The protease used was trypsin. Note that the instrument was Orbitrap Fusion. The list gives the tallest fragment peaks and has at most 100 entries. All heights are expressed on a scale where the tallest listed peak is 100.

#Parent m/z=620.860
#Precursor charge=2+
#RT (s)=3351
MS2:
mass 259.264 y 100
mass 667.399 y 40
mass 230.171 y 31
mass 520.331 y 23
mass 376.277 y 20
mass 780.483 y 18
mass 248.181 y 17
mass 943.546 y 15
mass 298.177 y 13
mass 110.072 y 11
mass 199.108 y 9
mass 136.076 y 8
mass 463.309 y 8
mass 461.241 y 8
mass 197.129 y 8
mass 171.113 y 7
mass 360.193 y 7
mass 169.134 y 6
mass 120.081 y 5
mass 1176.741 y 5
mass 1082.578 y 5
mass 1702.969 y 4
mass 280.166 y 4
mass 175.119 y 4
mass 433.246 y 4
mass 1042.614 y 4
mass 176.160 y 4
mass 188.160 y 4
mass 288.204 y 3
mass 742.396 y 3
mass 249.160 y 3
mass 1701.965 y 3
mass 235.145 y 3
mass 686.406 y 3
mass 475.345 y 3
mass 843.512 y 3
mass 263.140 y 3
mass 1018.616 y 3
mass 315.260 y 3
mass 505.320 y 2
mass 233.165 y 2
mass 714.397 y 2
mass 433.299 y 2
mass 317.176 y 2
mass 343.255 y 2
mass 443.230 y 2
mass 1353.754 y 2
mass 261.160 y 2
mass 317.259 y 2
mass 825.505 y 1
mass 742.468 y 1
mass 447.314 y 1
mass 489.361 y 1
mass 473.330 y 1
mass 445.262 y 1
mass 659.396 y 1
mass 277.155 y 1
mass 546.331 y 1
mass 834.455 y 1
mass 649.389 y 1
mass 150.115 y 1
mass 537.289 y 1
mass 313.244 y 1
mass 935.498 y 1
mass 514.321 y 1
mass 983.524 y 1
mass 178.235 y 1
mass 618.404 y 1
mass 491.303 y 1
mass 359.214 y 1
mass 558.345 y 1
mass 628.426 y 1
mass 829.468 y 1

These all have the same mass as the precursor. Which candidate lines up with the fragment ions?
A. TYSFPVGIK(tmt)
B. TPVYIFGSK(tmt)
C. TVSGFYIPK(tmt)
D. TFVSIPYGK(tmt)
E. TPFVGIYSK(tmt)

The answer is TPVYIFGSK(tmt), option B.

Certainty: high, 99%
Ion assignments:
imm(F): 120.081
imm(Y): 136.076
a2: 171.113
b2: 199.108
cleaved tag: 230.171
b3-H2O: 280.166
b3: 298.177
int PVY: 360.193
y1: 376.277
a4: 433.246
b4-H2O: 443.230
b4: 461.241
y2: 463.309
y3: 520.331
y4-H2O: 649.389
y4: 667.399
y5: 780.483
y6: 943.546
y7: 1042.614